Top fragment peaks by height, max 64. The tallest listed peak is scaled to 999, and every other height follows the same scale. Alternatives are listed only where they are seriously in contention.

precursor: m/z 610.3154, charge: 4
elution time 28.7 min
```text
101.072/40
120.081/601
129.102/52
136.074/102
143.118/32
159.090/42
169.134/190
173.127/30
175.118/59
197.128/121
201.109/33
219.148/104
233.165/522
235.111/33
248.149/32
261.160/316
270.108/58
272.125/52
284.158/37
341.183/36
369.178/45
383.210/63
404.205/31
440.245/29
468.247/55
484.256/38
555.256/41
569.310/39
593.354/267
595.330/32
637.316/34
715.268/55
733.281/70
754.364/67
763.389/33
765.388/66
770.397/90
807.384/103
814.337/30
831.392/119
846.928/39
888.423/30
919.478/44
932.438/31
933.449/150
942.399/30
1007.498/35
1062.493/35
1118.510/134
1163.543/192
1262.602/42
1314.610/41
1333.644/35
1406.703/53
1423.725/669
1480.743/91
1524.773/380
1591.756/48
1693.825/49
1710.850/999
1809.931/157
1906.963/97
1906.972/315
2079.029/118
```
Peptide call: LFVGDPVWTPHNRPNDHLPAR
Confidence: very strong, 99%
Elemental formula: C111H164N34O29; Calculated monoisotopic mass: 2437.2403 Da; Mass error: -3.2 ppm; Intensity explained: 68%; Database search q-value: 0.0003; Source protein: Acireductone dioxygenase (E5676_scaffold434G00770, A0A5D3D309); Residues: 162-182; Order not fixed by the main ion series: L1-F2, G4-D5, P10-R13, P14-D16, H17-A20
Assigned peaks: 1710.850 = y14, 1423.725 = y12, 120.081 = F immonium, 233.165 = a2, 1524.773 = y13, 261.160 = b2, 1906.972 = y16, 593.354 = y5, 169.134 = int PV-28, 1809.931 = y15, 197.128 = int PV, 2079.029 = y18, 383.210 = int PVW, 175.118 = y1, 270.108 = int GDP, 1406.703 = y12-17, 272.125 = int VGD, 1693.825 = y14-17, 369.178 = int VGDP, 919.478 = y8, 159.090 = W immonium, 846.928 = y14-18^2+, 484.256 = int PVWT

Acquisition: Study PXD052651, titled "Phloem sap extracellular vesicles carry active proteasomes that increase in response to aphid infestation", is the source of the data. Material from Cucumis melo var. momordica was analysed. Sample details: material: phloem sap extracellular vesicles. Protein cleavage by trypsin. The mass spectrometer used for acquisition was TripleTOF 5600.